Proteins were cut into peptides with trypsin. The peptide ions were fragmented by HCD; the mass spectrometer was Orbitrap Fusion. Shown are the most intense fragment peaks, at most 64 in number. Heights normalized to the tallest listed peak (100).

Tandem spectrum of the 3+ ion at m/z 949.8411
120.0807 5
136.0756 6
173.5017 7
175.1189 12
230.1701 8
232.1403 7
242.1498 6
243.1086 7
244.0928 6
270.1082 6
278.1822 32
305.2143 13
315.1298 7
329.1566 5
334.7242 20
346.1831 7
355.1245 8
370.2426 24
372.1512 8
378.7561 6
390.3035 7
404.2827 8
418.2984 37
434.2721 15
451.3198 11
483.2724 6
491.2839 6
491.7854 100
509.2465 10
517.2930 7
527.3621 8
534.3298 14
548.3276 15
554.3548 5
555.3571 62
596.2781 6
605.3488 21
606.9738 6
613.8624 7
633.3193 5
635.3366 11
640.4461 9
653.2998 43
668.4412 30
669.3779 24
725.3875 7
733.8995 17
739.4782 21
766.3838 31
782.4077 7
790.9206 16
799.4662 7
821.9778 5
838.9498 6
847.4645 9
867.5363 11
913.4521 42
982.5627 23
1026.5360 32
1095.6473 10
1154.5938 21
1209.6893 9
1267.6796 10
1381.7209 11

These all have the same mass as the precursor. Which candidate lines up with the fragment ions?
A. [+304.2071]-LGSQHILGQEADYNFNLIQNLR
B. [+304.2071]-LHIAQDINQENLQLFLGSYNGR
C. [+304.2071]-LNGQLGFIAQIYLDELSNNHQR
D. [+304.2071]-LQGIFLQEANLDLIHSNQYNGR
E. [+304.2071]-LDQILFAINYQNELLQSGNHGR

Choose B, [+304.2071]-LHIAQDINQENLQLFLGSYNGR. The number of matched b and y ions is 2 for A, 31 for B, 2 for C, 5 for D and 3 for E.

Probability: 99%
Ions assigned: 120.08 -> Imm-F; 136.08 -> Imm-Y; 175.12 -> y1; 232.14 -> y2; 242.15 -> int(LQ); 243.11 -> int(NQ); 244.09 -> int(QD); 278.18 -> b2++; 305.21 -> intact tag; 315.13 -> int(AQD); 329.16 -> y3-NH3; 334.72 -> b3++; 346.18 -> y3; 370.24 -> b4++; 372.15 -> int(NQE); 390.30 -> a1; 418.30 -> b1; 434.27 -> b5++; 483.27 -> b6-NH3++; 491.79 -> b6++; 509.25 -> y4; 527.36 -> a2; 548.33 -> b7++; 555.36 -> b2; 596.28 -> y5; 605.35 -> b8++; 640.45 -> a3; 653.30 -> y6; 668.44 -> b3; 669.38 -> b9++; 725.39 -> b10-NH3++; 733.90 -> b10++; 739.48 -> b4; 766.38 -> y7; 782.41 -> b11-NH3++; 790.92 -> b11++; 838.95 -> b12-NH3++; 847.46 -> b12++; 867.54 -> b5; 913.45 -> y8; 982.56 -> b6; 1026.54 -> y9; 1095.65 -> b7; 1154.59 -> y10; 1209.69 -> b8; 1267.68 -> y11; 1381.72 -> y12